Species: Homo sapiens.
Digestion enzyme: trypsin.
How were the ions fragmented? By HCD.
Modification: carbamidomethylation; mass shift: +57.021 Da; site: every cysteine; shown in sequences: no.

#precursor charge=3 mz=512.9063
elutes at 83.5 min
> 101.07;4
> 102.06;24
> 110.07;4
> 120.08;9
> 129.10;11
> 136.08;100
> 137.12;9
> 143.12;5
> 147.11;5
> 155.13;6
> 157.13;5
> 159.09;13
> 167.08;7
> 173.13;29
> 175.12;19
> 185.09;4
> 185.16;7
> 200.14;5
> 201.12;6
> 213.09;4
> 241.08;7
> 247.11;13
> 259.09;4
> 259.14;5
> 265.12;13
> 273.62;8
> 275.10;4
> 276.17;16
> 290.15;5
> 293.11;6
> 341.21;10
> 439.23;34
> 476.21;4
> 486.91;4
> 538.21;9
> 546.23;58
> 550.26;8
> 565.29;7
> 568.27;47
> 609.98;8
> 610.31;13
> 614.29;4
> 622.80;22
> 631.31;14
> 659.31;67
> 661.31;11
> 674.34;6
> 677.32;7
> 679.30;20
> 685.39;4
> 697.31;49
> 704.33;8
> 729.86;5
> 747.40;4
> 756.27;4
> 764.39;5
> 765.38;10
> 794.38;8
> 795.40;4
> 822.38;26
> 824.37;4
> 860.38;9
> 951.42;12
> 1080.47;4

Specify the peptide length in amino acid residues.
11 residues long.

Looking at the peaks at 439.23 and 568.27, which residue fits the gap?
They sit 129.04 apart, and that matches glutamate (E) (residue mass 129.04).

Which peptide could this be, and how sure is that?
EYDRLYEEYTR
Match probability: 99%

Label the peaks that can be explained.
102.06 [a1], 136.08 [imm Y], 175.12 [y1], 241.08 [int. EE-H2O], 259.09 [int. EE], 259.14 [y2-NH3], 265.12 [a2], 273.62 [b4-H2O^2+], 275.10 [b2-H2O], 276.17 [y2], 293.11 [b2], 439.23 [y3], 546.23 [b4-H2O], 550.26 [y4-H2O], 565.29 [y8^2+], 568.27 [y4], 622.80 [y9^2+], 659.31 [b5-H2O], 677.32 [b5], 679.30 [y5-H2O], 697.31 [y5], 704.33 [y10^2+], 822.38 [b6-H2O], 860.38 [y6], 951.42 [b7-H2O], 1080.47 [b8-H2O]

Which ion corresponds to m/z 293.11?
The annotation at m/z 293.11 is b2, which stands for the first 2 residues (EY), charge 1+.

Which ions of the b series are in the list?
b2 and b5.